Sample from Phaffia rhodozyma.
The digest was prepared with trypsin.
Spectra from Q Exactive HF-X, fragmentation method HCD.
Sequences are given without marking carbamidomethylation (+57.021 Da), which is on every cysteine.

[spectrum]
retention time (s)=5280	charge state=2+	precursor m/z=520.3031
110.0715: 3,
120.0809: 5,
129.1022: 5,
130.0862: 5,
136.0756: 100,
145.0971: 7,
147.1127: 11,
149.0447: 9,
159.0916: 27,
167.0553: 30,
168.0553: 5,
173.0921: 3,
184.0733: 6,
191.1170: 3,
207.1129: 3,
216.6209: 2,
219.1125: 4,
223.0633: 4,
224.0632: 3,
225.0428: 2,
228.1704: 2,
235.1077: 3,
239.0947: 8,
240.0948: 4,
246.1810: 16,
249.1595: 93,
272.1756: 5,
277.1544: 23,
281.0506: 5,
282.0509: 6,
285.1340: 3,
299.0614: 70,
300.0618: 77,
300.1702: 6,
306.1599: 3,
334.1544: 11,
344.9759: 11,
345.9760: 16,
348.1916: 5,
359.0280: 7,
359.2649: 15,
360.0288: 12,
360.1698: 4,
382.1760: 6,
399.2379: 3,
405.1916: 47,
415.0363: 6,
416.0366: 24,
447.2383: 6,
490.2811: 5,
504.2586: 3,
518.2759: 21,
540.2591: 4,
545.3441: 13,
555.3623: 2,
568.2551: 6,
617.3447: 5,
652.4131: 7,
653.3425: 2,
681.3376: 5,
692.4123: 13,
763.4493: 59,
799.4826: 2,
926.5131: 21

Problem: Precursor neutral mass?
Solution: It is 1038.592 Da, since (m/z − 1.00728) × 2 gives that value.

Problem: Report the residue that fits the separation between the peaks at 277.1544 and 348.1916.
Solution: The difference is 71.0372, which corresponds to alanine (A), residue mass 71.0371.

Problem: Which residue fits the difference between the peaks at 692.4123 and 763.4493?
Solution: Delta = 71.0370; match: alanine (A) (residue mass 71.0371).

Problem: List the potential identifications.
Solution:
1. LYAFWIVK: near certain

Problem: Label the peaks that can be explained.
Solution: 120.08 imm F, 129.10 y1-H2O, 130.09 y1-NH3, 136.08 imm Y, 147.11 y1, 159.09 imm W, 191.12 int(AF-CO), 207.11 int(YA-CO), 219.11 int(AF), 228.17 y2-H2O, 235.11 int(YA), 246.18 y2, 249.16 a2, 272.18 int(WI-CO), 277.15 b2, 300.17 int(WI), 306.16 int(FW-CO), 334.15 int(FW), 348.19 b3, 359.26 y3, 382.18 int(YAF), 399.24 int(WIV), 405.19 int(AFW), 447.24 int(FWI), 518.28 int(AFWI), 545.34 y4, 568.26 int(YAFW), 653.34 a5, 681.34 b5, 692.41 y5, 763.45 y6, 926.51 y7

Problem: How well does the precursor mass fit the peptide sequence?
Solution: Since the calculated m/z is 520.3024, the error works out to +1.4 ppm.

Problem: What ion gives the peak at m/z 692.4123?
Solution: m/z 692.4123 is y5: the last 5 residues (FWIVK), charge 1+.

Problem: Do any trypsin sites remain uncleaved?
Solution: No missed sites.